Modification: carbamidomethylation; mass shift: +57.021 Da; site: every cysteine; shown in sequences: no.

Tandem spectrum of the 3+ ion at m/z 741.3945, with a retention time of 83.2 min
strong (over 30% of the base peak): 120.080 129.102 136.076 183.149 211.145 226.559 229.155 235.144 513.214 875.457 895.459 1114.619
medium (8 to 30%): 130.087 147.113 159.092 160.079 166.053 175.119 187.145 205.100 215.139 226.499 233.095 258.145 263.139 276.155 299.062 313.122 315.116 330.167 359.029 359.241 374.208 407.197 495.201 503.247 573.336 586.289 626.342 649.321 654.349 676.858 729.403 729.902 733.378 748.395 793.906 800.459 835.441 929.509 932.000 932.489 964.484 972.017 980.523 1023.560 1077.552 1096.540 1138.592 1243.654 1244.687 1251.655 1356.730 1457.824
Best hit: YVPIYETIEGKENIVDAIR, confident, 99%
Intensity explained: 33%
Species: Fervidobacterium changbaicum
Measured neutral mass: 2221.162 Da
Order taken from the database: Y1-V2, Y5-E6, G10-K11, N13-I14, V15-D16, A17-I18
Matched peaks: 136.076 is Y immonium, 235.144 is a2, 875.457 is y15^2+, 1114.619 is y10, 980.523 is y17^2+, 1243.654 is y11, 729.902 is y13^2+ iso1, 729.403 is y13^2+, 929.509 is y8, 263.139 is b2, 800.459 is y7, 932.000 is y16^2+, 175.119 is y1, 359.241 is y3, 932.489 is b16^2+, 573.336 is y5, 1356.730 is y12, 374.208 is PIY internal, 972.017 is y17-NH3^2+

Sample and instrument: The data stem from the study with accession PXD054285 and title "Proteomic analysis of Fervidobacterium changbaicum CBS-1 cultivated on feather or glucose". Sample origin: Fervidobacterium changbaicum. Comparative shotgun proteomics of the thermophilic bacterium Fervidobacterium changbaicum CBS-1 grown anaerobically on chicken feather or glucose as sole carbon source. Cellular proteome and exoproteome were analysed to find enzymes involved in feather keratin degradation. Experimental condition: strain: CBS-1; genome: CP026721. Proteins were proteolysed with trypsin. MS used: Orbitrap Exploris 480.